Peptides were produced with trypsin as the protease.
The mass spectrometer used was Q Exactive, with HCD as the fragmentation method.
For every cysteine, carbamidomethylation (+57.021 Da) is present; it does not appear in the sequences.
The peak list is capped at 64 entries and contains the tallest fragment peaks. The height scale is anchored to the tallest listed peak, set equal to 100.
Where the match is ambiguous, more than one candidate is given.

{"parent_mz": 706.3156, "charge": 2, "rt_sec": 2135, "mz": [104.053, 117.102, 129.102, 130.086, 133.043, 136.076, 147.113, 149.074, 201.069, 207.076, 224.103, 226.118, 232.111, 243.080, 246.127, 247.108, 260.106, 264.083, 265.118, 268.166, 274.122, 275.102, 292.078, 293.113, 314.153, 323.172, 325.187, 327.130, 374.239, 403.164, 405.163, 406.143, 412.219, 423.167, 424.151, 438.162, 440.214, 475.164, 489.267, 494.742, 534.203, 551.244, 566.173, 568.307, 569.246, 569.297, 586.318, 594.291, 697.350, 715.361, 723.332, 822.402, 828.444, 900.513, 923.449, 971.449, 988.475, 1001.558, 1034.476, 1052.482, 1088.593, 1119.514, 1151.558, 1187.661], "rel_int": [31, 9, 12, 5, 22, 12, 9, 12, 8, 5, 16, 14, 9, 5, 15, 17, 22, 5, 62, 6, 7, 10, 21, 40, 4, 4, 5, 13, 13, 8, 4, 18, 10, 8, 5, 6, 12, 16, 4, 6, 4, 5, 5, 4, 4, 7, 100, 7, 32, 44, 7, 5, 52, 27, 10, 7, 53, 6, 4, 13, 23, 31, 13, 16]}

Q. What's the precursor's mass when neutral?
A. 1410.617 Da = 2 × (m/z − 1.00728).

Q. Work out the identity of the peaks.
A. 104.053 immonium M, 129.102 y1-H2O, 130.086 y1-NH3, 133.043 immonium C(cam), 136.076 immonium Y, 147.113 y1, 246.127 int CI-CO, 264.083 int MC-CO, 265.118 a2, 274.122 int CI, 275.102 b2-H2O, 292.078 int MC, 293.113 b2, 327.130 int PDN, 374.239 y3, 403.164 int CIE, 405.163 int MCI, 406.143 b3-H2O, 424.151 b3, 440.214 int PDNI, 489.267 y4, 494.742 y8^2, 534.203 int MCIE, 566.173 b4-H2O, 568.307 y5-H2O, 569.297 y5-NH3, 586.318 y5, 697.350 y6-H2O, 715.361 y6, 828.444 y7, 971.449 y8-NH3, 988.475 y8, 1119.514 y9

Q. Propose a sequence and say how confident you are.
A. EYMCIEPDNIK
Est. probability: 0.99
Other possibilities: nothing close

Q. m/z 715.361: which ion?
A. The peak at m/z 715.361 is y6: the last 6 residues (EPDNIK), charge 1+.